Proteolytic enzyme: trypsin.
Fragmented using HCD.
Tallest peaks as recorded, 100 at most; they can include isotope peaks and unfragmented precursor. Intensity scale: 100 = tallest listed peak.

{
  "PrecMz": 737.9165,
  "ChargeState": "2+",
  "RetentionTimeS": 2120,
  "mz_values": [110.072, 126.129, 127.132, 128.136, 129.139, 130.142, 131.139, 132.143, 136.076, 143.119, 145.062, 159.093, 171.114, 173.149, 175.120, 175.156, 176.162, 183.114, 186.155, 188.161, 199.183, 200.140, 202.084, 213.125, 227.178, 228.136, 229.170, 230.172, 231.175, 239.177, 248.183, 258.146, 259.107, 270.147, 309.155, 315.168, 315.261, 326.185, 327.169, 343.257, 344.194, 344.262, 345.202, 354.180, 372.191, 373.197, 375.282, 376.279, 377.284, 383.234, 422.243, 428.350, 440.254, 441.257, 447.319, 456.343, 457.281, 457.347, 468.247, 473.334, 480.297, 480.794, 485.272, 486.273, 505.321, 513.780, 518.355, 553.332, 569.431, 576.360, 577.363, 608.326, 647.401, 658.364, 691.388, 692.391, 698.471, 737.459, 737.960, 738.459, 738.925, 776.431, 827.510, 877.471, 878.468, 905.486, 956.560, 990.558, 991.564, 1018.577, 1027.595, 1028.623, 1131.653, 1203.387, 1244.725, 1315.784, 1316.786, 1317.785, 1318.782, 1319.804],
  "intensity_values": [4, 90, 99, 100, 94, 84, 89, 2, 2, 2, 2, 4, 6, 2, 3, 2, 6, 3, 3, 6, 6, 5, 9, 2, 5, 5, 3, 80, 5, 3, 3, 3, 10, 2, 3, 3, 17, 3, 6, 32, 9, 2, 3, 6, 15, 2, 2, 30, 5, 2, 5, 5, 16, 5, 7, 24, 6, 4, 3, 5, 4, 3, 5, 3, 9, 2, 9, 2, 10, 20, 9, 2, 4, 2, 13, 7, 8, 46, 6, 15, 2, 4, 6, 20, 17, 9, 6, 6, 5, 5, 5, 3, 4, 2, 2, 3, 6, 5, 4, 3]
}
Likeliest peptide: IGSNLIWDAEK(+229.16) [0.99]
Monoisotopic mass: 1473.8030 Da
Intensity explained: 68%
Bonds covered: 9 of 10
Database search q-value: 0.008
Order not shown by the fragments: I1-G2
Explained peaks:
  128.14 reporter
  127.13 reporter
  129.14 reporter
  126.13 reporter
  131.14 reporter
  130.14 reporter
  230.17 tag ion
  376.28 y1
  576.36 y3
  877.47 y5
  878.47 y5 isotope
  372.19 b4
  691.39 y4
  259.11 internal GSN
  505.32 y2
  344.19 a4
  577.36 y3 isotope
  692.39 y4 isotope
  457.28 a5
  990.56 y6
  354.18 b4-18
  171.11 b2
  231.18 tag ion isotope
  991.56 y6 isotope
  377.28 y1 isotope
  485.27 b5
  159.09 immonium W
  468.25 b5-17
  486.27 b5 isotope
  315.17 internal SNL
  258.15 b3
  132.14 reporter isotope
  373.20 b4 isotope
  143.12 a2